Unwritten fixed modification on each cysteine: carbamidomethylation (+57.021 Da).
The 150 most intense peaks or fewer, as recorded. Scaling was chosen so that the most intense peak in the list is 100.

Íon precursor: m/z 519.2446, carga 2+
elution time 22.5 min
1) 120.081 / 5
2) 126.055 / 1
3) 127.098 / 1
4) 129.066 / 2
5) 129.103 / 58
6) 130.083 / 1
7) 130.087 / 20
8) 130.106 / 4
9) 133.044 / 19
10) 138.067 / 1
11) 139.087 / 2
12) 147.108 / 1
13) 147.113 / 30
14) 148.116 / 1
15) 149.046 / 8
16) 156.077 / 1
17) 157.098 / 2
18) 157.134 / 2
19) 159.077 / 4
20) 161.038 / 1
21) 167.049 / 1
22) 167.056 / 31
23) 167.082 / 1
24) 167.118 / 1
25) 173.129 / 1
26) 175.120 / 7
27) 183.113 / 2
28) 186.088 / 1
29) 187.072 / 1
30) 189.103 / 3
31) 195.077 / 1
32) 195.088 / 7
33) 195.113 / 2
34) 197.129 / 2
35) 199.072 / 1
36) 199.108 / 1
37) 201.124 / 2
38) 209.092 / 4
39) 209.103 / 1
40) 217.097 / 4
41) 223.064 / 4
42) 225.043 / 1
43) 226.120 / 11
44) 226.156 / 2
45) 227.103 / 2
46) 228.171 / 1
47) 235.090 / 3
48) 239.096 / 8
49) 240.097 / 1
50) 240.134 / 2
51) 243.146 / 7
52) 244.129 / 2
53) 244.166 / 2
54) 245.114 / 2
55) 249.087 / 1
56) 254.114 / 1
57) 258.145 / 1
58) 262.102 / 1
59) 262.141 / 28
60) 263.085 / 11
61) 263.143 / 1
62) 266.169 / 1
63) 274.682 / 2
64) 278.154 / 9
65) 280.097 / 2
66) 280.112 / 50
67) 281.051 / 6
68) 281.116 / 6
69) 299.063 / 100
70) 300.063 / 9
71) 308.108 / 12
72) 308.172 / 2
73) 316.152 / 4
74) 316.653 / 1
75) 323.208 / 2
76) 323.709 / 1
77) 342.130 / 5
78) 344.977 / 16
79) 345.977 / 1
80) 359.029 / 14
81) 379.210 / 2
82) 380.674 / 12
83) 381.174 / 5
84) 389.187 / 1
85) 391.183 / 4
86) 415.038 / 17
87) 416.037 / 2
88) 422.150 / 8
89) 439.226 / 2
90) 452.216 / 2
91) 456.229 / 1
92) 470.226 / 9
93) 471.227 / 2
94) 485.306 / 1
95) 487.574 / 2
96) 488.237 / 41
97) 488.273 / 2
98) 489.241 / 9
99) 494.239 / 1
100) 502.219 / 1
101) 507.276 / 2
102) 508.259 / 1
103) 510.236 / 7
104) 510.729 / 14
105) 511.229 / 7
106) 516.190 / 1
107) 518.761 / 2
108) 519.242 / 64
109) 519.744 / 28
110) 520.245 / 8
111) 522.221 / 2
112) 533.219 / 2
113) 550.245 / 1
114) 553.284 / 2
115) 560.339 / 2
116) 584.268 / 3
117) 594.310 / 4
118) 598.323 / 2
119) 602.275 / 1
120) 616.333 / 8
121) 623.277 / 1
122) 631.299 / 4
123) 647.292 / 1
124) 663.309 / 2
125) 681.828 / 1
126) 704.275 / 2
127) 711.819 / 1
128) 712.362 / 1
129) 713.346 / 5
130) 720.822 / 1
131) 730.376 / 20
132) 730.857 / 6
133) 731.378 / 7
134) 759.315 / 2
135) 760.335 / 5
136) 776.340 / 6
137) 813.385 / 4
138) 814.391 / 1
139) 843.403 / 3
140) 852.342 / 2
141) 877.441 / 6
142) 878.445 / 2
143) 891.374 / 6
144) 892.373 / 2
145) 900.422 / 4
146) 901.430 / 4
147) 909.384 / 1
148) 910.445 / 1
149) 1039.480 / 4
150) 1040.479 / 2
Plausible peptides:
#1 HGLAHDEMK	0.99
Modifications: none
Calculated mass: 1036.4760 Da
Matched intensity: 32%
Bonds covered: 8 of 8
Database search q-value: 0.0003
Organism: Homo sapiens
Residues the ladder does not order: none
Fragment annotation:
519.242  prec++
129.103  y1-H2O+
147.113  y1+
519.744  prec++ isotope
130.087  y1-NH3+
510.729  prec-NH3++
380.674  b7++
278.154  y2+
520.245  prec++ 2nd isotope
511.229  prec-NH3++ isotope
195.088  b2+
510.236  prec-H2O++
891.374  b8+
381.174  b7++ isotope
760.335  b7+
900.422  y8+
130.106  y1-H2O+ isotope
316.152  b6++
631.299  b6+
901.430  y8+ isotope
843.403  y7+
379.210  b4+
892.373  b8+ isotope
308.172  b3+
522.221  y4+
148.116  y1+ isotope
316.653  b6++ isotope
389.187  y3-H2O+

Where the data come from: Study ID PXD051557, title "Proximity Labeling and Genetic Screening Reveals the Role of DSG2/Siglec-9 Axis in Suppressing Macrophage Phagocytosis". The sample comes from Homo sapiens. Digestion was done with trypsin. Instrument: Q Exactive; fragmentation: HCD.